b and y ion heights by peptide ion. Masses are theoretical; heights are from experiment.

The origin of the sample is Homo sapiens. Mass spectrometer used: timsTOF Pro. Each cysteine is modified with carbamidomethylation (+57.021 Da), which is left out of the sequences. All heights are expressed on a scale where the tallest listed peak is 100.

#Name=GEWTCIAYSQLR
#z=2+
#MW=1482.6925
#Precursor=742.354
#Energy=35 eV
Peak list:
(737.39,100) [y6],
(288.20,64) [y2],
(666.36,64) [y5],
(503.29,63) [y4],
(1297.64,51) [y10],
(747.31,47) [b6],
(818.35,43) [b7],
(373.15,42) [b3],
(634.23,39) [b5],
(416.26,38) [y3],
(1010.51,36) [y8],
(850.48,29) [y7],
(474.20,28) [b4],
(1111.56,8) [y9]
END

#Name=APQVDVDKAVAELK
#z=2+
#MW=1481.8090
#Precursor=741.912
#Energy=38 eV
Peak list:
(511.25,100) [b5],
(260.20,85) [y2],
(460.28,85) [y4],
(1411.78,85) [y13],
(389.24,70) [y3],
(873.50,41) [y8],
(758.48,37) [y7],
(1023.55,19) [b10],
(972.57,17) [y9],
(1087.60,17) [y10],
(1186.67,17) [y11]
END

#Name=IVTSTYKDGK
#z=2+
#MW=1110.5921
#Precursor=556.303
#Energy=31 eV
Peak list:
(899.45,100) [y8],
(610.32,84) [y5],
(447.26,57) [y4],
(798.40,46) [y7],
(213.16,36) [b2],
(998.52,27) [y9],
(711.37,27) [y6],
(319.16,23) [y3],
(908.47,13) [b8]
END